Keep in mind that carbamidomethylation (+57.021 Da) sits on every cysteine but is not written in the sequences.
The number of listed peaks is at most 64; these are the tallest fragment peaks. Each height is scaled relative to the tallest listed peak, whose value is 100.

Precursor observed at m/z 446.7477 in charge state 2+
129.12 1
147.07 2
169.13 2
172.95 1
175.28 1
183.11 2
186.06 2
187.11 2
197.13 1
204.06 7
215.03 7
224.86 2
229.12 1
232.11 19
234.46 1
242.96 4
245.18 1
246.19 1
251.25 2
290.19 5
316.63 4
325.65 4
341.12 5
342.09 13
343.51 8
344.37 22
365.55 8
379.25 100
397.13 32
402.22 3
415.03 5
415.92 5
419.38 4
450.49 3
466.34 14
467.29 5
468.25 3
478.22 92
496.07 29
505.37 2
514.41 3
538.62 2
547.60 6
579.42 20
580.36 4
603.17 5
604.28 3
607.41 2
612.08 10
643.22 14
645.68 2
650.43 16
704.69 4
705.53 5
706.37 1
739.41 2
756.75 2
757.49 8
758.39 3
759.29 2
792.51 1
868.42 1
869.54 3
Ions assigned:
232.11 y2
379.25 y3
478.22 y4
579.42 y5
290.19 y5(2+)
650.43 y6
325.65 y6(2+)
242.96 b2
415.03 b4
514.41 b5
397.13 b4-H2O
643.22 b6-H2O
580.36 y5 13C
Rank 1: EIATVFGR, 99%
Calculated monoisotopic mass: 891.4814 Da
Precursor mass error: -0.6 ppm
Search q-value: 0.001
Protein: Uncharacterized membrane protein YobI (yobI, O34784)
Species: Bacillus subtilis
Measured neutral mass: 891.481 Da

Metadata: Source organism: Bacillus subtilis subsp. subtilis str. 168. Conditions of this sample: strain: 168; material: cells; medium: LB; extract: anti-FLAG affinity pull-down, in-gel tryptic digest. Protease: trypsin. The mass spectrometer was Q Exactive Plus. The fragment scans are low resolution (about ±0.5 m/z).